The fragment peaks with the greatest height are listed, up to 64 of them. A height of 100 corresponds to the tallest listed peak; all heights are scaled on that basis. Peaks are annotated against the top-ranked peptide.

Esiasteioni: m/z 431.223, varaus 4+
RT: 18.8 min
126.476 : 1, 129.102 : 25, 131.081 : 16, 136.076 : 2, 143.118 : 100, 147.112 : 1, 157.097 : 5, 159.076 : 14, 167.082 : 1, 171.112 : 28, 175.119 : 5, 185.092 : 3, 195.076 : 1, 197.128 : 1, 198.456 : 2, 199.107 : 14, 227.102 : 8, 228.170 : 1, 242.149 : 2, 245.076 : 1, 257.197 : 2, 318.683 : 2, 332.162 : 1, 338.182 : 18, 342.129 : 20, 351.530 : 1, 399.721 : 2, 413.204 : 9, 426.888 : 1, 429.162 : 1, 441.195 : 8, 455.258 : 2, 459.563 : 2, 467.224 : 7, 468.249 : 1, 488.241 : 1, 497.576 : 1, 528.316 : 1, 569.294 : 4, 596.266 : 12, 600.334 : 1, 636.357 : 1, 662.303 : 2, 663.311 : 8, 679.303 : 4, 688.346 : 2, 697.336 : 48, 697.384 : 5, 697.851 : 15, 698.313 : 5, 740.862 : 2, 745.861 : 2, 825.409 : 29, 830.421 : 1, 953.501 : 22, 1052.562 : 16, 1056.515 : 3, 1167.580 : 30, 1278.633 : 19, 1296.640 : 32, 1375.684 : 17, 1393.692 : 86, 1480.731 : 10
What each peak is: 175.119: y1; 338.182: y2; 467.224: y3; 596.266: y4; 825.409: y6; 413.204: y6^2; 953.501: y7; 1052.562: y8; 351.530: y8^3; 1296.640: y10; 1393.692: y11; 1480.731: y12; 740.862: y12^2; 171.112: b2; 242.149: b3; 679.303: y5-H2O; 468.249: y7-H2O^2; 1278.633: y10-H2O; 1375.684: y11-H2O; 688.346: y11-H2O^2; 143.118: a2; 131.081: internal-AS-CO; 157.097: internal-SP-CO; 159.076: internal-AS; 167.082: internal-SP-H2O; 185.092: internal-SP; 199.107: internal-PE-CO; 227.102: internal-PE; 228.170: internal-VK; 245.076: internal-ED; 257.197: internal-KK; 342.129: internal-PED; 429.162: internal-SPED; 441.195: internal-PEDV; 569.294: internal-PEDVK; 697.384: internal-PEDVKK; 136.076: Y immonium
Candidates, best first: {"GLASPEDVKKTEEYR": "almost certain"}
Calculated monoisotopic mass: 1720.8632 Da; Explained intensity: 77%; Bonds covered: 11 of 14; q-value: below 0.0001; Order not shown by the fragments: G1-L2, E6-D7, K10-T11

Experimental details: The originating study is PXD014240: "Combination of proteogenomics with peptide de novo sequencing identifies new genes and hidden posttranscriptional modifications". The sample material stems from Sordaria macrospora. Recorded for this sample: strain: R19027 (wild type); genotype: wild type; genome: PRJNA391581; material: mycelium; time: 7 days; medium: BMM liquid medium; method: trypsin digestion, pH 8. The protein sample was treated with trypsin for digestion.